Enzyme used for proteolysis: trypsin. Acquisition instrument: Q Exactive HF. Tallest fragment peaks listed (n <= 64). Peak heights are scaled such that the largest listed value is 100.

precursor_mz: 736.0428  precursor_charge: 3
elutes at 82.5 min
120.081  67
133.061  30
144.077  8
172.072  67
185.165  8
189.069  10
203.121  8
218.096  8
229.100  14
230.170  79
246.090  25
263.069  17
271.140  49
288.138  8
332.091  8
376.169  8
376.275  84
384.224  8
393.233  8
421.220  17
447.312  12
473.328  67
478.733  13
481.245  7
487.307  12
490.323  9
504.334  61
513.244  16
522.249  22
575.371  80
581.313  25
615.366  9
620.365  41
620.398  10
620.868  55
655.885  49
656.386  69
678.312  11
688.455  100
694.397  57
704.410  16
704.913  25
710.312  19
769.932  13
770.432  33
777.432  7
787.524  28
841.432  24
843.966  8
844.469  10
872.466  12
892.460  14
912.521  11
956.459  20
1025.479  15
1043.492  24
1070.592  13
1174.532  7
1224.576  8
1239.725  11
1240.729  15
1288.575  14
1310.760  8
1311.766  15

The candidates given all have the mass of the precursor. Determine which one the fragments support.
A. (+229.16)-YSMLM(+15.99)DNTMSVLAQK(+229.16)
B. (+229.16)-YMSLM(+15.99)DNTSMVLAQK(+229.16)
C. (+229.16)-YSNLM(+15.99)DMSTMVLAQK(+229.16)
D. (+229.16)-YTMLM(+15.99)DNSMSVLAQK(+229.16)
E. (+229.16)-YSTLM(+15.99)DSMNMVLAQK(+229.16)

Selected: E, (+229.16)-YSTLM(+15.99)DSMNMVLAQK(+229.16).

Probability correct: 99%
Labelled peaks:
- 230.170: cleaved tag
- 376.275: y1
- 393.233: b1
- 487.307: y2-NH3
- 504.334: y2
- 575.371: y3
- 581.313: b3
- 688.455: y4
- 694.397: b4
- 777.432: b5-CH4SO
- 787.524: y5
- 841.432: b5
- 892.460: b6-CH4SO
- 956.459: b6
- 1025.479: b7-H2O
- 1043.492: b7
- 1174.532: b8
- 1224.576: b9-CH4SO
- 1288.575: b9